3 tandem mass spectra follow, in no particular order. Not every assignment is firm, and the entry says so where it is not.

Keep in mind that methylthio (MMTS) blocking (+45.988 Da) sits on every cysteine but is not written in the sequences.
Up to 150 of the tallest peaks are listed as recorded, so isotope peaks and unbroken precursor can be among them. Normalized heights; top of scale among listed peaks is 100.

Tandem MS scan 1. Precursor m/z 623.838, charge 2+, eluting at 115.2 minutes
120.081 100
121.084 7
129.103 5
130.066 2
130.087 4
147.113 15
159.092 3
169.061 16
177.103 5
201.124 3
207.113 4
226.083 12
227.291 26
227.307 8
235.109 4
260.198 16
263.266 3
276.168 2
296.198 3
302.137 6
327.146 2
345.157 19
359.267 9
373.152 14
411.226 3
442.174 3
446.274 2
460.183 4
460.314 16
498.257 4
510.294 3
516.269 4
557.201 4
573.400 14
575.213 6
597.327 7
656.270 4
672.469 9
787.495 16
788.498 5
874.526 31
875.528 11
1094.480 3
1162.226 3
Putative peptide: AN[-17.0265]GFSDVITVLK, probability 0.75; or another sequence or form, probability 0.25
Peak assignments: 120.081: immonium F, 121.084: immonium F isotope, 129.103: y1-H2O+, 130.087: y1-NH3+, 147.113: y1+, 169.061: b2+, 201.124: int TV, 207.113: int FS-CO, 226.083: b3+, 235.109: int FS, 260.198: y2+, 302.137: int SDV, 345.157: a4+, 359.267: y3+, 373.152: b4+, 442.174: b5-H2O+, 460.183: b5+, 460.314: y4+, 557.201: b6-H2O+, 573.400: y5+, 575.213: b6+, 656.270: b7-H2O+, 672.469: y6+, 787.495: y7+, 788.498: y7+ isotope, 874.526: y8+, 875.528: y8+ isotope

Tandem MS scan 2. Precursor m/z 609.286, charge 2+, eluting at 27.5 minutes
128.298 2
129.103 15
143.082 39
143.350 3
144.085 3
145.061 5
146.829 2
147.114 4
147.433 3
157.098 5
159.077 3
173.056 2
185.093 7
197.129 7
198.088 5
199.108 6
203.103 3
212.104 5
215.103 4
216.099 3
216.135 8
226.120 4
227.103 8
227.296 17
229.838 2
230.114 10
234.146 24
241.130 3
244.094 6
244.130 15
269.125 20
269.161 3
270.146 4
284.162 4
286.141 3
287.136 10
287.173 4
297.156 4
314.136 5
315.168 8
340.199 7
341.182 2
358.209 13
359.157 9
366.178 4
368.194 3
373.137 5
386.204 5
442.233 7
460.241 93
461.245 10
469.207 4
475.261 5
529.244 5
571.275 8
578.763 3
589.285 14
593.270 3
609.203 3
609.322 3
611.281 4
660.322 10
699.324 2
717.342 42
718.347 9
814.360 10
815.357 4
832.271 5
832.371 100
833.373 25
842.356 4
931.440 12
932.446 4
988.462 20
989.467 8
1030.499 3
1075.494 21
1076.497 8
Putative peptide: AASGVDGAEPESK, probability 0.99
Explained intensity: 85%
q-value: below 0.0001
Species: Arabidopsis thaliana
Peak assignments: 129.103: y1-H2O+, 143.082: b2+, 144.085: b2+ isotope, 145.061: int SG, 147.114: y1+, 157.098: int GV, 159.077: int AS, 173.056: int DG, 198.088: int ASG-H2O, 199.108: int EP-CO, 212.104: b3-H2O+, 215.103: int VD, 216.099: int ASG, 216.135: y2-H2O+, 226.120: int SGV-H2O, 227.103: int EP, 230.114: b3+, 234.146: y2+, 244.094: int DGA, 244.130: int SGV, 269.125: b4-H2O+, 287.136: b4+, 314.136: int PES, 315.168: int ASGV, 358.209: a5+, 359.157: int SGVD, 368.194: b5-H2O+, 373.137: int DGAE, 386.204: b5+, 442.233: y4-H2O+, 460.241: y4+, 461.245: y4+ isotope, 529.244: y11-H2O++, 571.275: y5-H2O+, 589.285: y5+, 611.281: b8-H2O+, 660.322: y6+, 717.342: y7+, 718.347: y7+ isotope, 814.360: y8-H2O+, 815.357: y8-H2O+ isotope, 832.371: y8+, 833.373: y8+ isotope, 931.440: y9+, 932.446: y9+ isotope, 988.462: y10+, 989.467: y10+ isotope, 1075.494: y11+, 1076.497: y11+ isotope

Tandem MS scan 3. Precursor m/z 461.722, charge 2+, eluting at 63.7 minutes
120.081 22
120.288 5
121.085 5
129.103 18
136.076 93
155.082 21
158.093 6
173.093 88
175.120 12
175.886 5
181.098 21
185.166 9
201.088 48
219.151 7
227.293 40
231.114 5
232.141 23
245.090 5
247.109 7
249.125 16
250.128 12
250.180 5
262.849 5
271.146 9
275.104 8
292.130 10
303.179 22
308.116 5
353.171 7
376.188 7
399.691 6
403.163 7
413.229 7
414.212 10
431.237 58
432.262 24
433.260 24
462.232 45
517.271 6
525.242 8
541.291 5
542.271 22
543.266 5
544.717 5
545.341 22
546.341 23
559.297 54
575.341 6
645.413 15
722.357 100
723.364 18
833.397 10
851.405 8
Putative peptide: AEYQQAGR, probability 0.99
Explained intensity: 58%
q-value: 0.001
Species: Escherichia coli
Peak assignments: 136.076: immonium Y, 158.093: y1-NH3+, 173.093: a2+, 175.120: y1+, 201.088: b2+, 232.141: y2+, 292.130: int YQ, 303.179: y3+, 353.171: y6-NH3++, 413.229: y4-H2O+, 414.212: y4-NH3+, 431.237: y4+, 542.271: y5-NH3+, 559.297: y5+, 722.357: y6+, 723.364: y6+ isotope, 833.397: y7-H2O+, 851.405: y7+

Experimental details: This one is from Arabidopsis thaliana. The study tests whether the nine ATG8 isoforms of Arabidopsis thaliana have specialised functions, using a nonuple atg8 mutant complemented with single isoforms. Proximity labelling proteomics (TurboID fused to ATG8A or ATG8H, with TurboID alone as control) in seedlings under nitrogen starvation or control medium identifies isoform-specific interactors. Sample details: strain: Col-0; material: seedlings, 7-day-old; extract: streptavidin pull-down of biotinylated proteins, on-bead trypsin digest. Protease for the digest: trypsin. Instrument: Orbitrap Exploris 480 (fragmentation by HCD).